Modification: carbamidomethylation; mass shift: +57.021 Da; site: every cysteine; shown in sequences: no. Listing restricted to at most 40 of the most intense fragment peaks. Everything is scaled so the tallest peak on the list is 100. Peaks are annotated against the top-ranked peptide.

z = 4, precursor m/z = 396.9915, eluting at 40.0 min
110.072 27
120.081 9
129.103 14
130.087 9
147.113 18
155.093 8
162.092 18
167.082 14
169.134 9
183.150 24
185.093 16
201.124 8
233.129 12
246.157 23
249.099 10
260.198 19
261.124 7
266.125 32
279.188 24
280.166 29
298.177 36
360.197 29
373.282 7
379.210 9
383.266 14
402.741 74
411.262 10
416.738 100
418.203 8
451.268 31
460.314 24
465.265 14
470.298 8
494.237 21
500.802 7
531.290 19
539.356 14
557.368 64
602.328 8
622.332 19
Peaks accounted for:
147.11: y1
260.20: y2
373.28: y3
460.31: y4
557.37: y5
279.19: y5^2+
266.13: b2
379.21: b3
494.24: b4
622.33: b5
360.20: b6^2+
416.74: b7^2+
465.27: b8^2+
129.10: y1-H2O
130.09: y1-NH3
539.36: y5-H2O
249.10: b2-NH3
167.08: int PS-H2O
185.09: int PS
201.12: int SL
280.17: int PSL-H2O
298.18: int PSL
411.26: int PSLI
110.07: imm(H)
Proposed sequence: HQIDKPIPVPSLIK - very high
Mods: none
Formula: C74H125N19O19
Precursor mass error: -1.9 ppm
Intensity explained: 67%
Backbone bonds with an ion: 12 of 13
Measured neutral mass: 1583.937 Da
Order not fixed by the main ion series: H1-Q2

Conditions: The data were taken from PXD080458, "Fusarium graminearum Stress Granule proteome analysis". This sample is of Fusarium graminearum origin. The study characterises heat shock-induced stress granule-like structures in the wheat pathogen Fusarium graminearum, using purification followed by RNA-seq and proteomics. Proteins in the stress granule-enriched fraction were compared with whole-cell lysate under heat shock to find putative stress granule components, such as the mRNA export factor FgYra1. Sample conditions: extract: stress granule-enriched fraction. Digestion: trypsin. Which instrument? Q Exactive.